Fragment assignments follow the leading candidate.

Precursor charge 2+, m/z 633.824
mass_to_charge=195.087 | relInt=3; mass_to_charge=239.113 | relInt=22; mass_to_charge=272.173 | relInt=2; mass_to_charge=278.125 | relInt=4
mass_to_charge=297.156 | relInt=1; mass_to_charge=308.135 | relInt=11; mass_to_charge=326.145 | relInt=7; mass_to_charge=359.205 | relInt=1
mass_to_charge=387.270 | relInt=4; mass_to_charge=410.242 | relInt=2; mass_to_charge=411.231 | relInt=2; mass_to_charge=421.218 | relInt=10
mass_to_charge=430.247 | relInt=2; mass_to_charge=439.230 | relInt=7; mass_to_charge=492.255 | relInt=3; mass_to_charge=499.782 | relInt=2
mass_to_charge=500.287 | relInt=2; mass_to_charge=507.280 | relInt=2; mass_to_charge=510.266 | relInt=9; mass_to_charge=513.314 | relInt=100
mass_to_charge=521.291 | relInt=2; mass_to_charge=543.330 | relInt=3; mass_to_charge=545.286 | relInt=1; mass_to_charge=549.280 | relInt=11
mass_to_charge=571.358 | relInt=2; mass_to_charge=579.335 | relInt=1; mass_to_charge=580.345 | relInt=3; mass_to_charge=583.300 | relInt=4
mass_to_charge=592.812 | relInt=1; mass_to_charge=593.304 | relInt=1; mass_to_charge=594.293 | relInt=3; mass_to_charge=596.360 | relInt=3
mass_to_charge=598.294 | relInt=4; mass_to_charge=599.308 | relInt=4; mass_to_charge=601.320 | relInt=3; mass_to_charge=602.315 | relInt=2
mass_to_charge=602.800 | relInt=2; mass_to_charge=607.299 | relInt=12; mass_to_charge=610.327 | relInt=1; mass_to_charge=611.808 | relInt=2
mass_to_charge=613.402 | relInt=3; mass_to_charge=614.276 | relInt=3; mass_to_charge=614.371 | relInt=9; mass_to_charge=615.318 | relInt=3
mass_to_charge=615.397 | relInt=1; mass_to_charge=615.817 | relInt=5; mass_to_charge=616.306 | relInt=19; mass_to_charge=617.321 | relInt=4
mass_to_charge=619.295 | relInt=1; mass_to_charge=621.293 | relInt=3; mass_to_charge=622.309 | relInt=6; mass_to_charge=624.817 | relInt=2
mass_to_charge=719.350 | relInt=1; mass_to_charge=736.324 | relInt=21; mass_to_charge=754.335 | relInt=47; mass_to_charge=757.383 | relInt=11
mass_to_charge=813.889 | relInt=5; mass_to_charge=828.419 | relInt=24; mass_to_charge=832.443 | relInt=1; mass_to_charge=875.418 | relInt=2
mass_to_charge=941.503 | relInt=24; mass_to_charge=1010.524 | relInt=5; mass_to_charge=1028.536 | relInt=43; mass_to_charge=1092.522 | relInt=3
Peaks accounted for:
mz,ion
239.113,b_2
308.135,b_3-H2O
326.145,b_3
411.231,a_4
421.218,b_4-H2O
439.230,b_4
492.255,b_5-H2O
510.266,b_5
513.314,y_4
583.300,y_10++
610.327,y_5-H2O
621.293,b_6-H2O
624.817,prec-H2O++
736.324,b_7-H2O
754.335,b_7
757.383,y_6
828.419,y_7
941.503,y_8
1010.524,y_9-H2O
1028.536,y_9
1092.522,b_10
Candidate sequences:
- THSIAEDPQIR (prob. 0.99)
Modifications: none
Chemical formula: C53H87N17O19
Calculated mass: 1265.6364 Da
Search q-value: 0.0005
Neutral mass: 1265.633 Da

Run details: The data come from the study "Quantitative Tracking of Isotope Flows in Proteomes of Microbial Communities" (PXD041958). Sample conditions: organism: acid mine drainage microbial community; material: biofilm; time: time point 0; setting: laboratory bioreactor, 40 °C, aerobic. The protein sample was treated with trypsin for digestion. Mass spectrometer: LTQ Orbitrap Velos. Fragmentation method: CID.